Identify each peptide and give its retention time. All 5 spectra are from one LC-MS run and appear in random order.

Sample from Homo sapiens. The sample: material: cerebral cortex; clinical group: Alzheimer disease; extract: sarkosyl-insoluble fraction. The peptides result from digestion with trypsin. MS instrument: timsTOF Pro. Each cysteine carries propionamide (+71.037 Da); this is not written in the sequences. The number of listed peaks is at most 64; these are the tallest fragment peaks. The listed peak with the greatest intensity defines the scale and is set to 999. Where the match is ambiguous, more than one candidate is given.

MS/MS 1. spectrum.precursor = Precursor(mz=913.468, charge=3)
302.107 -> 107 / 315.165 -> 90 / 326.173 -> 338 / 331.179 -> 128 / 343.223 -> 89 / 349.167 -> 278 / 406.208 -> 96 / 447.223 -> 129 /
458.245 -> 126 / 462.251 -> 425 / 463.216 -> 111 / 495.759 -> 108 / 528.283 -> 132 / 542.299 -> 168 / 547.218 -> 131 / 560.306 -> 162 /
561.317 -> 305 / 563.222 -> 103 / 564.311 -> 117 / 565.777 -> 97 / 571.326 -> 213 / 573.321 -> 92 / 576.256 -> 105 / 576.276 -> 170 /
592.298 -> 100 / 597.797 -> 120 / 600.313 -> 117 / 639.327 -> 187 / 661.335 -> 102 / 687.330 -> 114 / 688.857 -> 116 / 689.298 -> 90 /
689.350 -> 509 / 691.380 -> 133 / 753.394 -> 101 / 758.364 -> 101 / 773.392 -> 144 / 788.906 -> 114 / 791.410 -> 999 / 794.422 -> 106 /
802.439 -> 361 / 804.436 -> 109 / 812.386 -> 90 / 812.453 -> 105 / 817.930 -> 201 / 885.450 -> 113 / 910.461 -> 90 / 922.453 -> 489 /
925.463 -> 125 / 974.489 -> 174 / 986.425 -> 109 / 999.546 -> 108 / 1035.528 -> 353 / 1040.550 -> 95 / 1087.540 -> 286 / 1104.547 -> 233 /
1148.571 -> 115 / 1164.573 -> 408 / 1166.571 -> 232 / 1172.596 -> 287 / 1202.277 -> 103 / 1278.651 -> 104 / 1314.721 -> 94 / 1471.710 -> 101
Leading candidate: FLDALELSQSPM(ox)LLELMTEVLCR (secure, 99%)
Peak assignments: y2 = 349.167; y3 = 462.251; y4 = 561.317; y6 = 791.410; y7 = 922.453; y8 = 1035.528; y9 = 1164.573; y10++ = 639.327; y13++ = 817.930; y15++ = 925.463; b4 = 447.223; b5 = 560.306; b6 = 689.350; b7 = 802.439; b10 = 1104.547; y6-H2O = 773.392; b5-H2O = 542.299; b10-NH3 = 1087.540
Elution time: 104.3 minutes

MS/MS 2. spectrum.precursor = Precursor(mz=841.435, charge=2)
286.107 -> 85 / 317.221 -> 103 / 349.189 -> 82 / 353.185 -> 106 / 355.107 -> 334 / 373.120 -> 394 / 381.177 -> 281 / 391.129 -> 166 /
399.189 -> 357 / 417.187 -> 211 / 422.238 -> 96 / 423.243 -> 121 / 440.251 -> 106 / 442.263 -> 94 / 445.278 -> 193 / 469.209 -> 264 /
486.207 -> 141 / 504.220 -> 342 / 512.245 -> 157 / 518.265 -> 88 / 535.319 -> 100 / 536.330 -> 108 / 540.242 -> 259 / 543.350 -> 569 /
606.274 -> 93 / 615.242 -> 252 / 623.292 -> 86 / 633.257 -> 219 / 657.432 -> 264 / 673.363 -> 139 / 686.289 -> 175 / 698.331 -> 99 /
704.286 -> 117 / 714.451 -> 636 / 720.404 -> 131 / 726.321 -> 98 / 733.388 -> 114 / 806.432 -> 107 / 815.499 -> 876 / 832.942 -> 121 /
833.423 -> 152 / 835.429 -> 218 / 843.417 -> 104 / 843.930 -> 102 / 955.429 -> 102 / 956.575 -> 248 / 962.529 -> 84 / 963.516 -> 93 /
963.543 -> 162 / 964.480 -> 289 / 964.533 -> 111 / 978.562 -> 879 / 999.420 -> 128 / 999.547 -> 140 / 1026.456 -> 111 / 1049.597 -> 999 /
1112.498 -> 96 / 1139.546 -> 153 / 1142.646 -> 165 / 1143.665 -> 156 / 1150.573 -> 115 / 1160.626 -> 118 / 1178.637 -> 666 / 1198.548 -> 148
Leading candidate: ESCLEAYTGIVQGLK (secure, 99%)
Peak assignments: y3 = 317.221; y4 = 445.278; y6 = 657.432; y7 = 714.451; y8 = 815.499; y9 = 978.562; y10 = 1049.597; y11 = 1178.637; y13++ = 733.388; b3 = 391.129; b4 = 504.220; b5 = 633.257; b6 = 704.286; y11-H2O = 1160.626; b3-H2O = 373.120; b4-H2O = 486.207; b5-H2O = 615.242; b6-H2O = 686.289
Elution time: 76.1 minutes

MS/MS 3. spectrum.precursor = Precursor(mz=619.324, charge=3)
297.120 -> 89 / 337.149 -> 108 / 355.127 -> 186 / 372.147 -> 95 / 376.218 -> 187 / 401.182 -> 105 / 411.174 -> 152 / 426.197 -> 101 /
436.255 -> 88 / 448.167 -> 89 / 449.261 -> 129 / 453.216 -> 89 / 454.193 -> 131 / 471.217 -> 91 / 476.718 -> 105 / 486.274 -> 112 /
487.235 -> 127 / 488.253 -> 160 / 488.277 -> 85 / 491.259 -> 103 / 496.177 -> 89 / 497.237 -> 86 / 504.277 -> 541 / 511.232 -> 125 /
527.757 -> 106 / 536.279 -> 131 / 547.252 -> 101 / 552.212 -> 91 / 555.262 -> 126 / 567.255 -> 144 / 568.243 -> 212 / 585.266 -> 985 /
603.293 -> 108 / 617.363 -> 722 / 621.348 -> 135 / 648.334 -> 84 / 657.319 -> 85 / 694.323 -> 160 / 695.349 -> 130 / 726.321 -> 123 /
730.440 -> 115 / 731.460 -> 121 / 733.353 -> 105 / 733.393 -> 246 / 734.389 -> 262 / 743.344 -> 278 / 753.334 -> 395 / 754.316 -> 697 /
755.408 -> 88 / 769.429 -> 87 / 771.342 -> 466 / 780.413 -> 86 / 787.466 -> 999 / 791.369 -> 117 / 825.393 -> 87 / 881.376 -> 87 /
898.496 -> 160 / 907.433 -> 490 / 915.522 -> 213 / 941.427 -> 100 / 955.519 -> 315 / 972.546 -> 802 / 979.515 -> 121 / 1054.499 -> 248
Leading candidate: QQDVNWLGQGLIQSAAK (secure, 99%)
Peak assignments: y4 = 376.218; y5 = 504.277; y6 = 617.363; y7 = 730.440; y8 = 787.466; y9 = 915.522; y10 = 972.546; b3 = 372.147; b4 = 471.217; b5 = 585.266; b6 = 771.342; y9-NH3 = 898.496; y9-H2O++ = 449.261; y10-NH3 = 955.519; b3-NH3 = 355.127; b4-NH3 = 454.193; b5-H2O = 567.255; b6-H2O = 753.334; b6-NH3 = 754.316; a6 = 743.344
Elution time: 75.0 minutes

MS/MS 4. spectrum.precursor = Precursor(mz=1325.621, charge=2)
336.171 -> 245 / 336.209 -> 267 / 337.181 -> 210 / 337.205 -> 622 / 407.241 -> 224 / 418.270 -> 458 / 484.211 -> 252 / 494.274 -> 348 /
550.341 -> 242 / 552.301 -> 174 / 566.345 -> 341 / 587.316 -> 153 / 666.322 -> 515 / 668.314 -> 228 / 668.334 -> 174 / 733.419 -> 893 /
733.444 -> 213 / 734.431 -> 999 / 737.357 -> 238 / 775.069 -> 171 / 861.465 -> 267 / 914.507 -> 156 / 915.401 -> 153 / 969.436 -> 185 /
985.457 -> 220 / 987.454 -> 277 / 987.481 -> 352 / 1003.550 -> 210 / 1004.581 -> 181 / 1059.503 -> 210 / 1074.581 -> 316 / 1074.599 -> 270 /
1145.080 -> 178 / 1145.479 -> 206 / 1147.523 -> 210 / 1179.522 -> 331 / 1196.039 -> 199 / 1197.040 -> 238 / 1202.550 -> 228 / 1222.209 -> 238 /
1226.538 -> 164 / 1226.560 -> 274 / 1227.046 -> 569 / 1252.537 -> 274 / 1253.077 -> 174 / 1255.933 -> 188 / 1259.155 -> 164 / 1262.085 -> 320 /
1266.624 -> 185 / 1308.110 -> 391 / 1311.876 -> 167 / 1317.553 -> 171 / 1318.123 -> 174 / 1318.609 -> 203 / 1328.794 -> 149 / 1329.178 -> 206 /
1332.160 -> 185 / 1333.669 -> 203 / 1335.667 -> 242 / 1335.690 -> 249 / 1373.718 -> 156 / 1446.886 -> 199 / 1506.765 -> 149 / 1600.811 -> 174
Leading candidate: VVHASGDASYSAGDSGDAAAQPAFTGIK (secure, 99%)
Peak assignments: y4 = 418.270; y7 = 733.419; y10 = 1003.550; y11 = 1074.599; y14 = 1333.669; y26++ = 1226.560; b3 = 336.209; b4 = 407.241; b5 = 494.274; b7 = 666.322; b8 = 737.357; b10 = 987.454; b13 = 1202.550; b14 = 1317.553; b26++ = 1196.039; y9-H2O = 914.507; b10-H2O = 969.436; internal PAFTGI = 587.316
Elution time: 47.1 minutes

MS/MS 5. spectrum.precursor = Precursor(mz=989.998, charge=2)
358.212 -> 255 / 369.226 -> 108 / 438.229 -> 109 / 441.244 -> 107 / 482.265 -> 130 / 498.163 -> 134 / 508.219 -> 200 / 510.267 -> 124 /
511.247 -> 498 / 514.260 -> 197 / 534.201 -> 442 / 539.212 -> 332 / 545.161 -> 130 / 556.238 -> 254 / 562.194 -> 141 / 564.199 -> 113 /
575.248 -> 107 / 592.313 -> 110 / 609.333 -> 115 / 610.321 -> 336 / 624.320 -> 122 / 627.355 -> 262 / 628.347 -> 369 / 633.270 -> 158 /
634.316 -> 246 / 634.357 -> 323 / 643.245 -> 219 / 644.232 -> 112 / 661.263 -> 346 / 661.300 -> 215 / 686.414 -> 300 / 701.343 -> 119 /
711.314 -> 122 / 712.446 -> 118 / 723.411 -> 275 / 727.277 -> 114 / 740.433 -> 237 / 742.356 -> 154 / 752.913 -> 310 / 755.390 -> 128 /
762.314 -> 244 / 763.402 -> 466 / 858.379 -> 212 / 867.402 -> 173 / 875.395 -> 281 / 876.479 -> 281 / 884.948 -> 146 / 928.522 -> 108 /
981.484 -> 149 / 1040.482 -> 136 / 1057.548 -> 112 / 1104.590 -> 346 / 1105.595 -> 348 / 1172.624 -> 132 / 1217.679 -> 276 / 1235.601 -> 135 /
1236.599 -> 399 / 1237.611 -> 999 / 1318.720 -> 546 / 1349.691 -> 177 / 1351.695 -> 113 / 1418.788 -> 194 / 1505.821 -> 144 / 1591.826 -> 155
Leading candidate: NGDTCVTLLDLELYNPK (secure, 99%)
Peak assignments: y3 = 358.212; y5 = 634.357; y6 = 763.402; y7 = 876.479; y9 = 1104.590; y10 = 1217.679; y10++ = 609.333; y11 = 1318.720; y13 = 1591.826; b5 = 562.194; b6 = 661.263; b7 = 762.314; b8 = 875.395; b5-NH3 = 545.161; b6-H2O = 643.245; b6-NH3 = 644.232; b8-NH3 = 858.379; a5 = 534.201; a6 = 633.270; precursor-NH3++ = 981.484; y9 13C = 1105.595
Elution time: 86.9 minutes